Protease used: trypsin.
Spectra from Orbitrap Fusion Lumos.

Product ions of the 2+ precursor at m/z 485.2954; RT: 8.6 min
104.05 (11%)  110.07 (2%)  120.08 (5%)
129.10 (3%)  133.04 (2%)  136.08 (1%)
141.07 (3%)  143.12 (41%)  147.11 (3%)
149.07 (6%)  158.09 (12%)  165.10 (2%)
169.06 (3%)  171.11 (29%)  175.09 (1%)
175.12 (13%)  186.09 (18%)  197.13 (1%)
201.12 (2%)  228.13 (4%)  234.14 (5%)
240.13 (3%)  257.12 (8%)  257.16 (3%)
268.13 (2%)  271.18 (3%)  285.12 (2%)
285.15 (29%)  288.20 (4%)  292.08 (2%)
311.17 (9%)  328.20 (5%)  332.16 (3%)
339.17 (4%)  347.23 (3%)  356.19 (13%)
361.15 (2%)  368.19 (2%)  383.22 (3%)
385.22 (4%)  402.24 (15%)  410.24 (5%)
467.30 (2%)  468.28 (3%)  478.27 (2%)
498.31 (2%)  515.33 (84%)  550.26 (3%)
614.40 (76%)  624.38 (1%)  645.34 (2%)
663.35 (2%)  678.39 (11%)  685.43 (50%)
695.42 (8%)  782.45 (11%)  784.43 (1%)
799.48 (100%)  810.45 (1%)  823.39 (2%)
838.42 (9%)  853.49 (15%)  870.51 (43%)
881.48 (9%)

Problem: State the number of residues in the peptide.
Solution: Residue count: 9.

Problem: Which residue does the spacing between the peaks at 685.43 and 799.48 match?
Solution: Observed 114.05, residue mass 114.04, matched to asparagine (N).

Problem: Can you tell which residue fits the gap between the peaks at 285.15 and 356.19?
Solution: A residue mass of 71.04, that of alanine (A), matches the observed gap of 71.04.

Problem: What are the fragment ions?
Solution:
ion	m/z
a2	143.12
y1-NH3	158.09
b2	171.11
y1	175.12
int AN	186.09
int IN	228.13
int ANA	257.12
a3	257.16
b3-NH3	268.13
y2-NH3	271.18
b3	285.15
y2	288.20
a4	328.20
b4-NH3	339.17
b4	356.19
y3-NH3	385.22
y3	402.24
y4-NH3	498.31
y4	515.33
y5	614.40
y6	685.43
y7-NH3	782.45
y7	799.48
y8-NH3	853.49
y8	870.51

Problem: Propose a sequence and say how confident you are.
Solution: VANAVINLR
Assignment confidence: very high

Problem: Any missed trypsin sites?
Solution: No, none.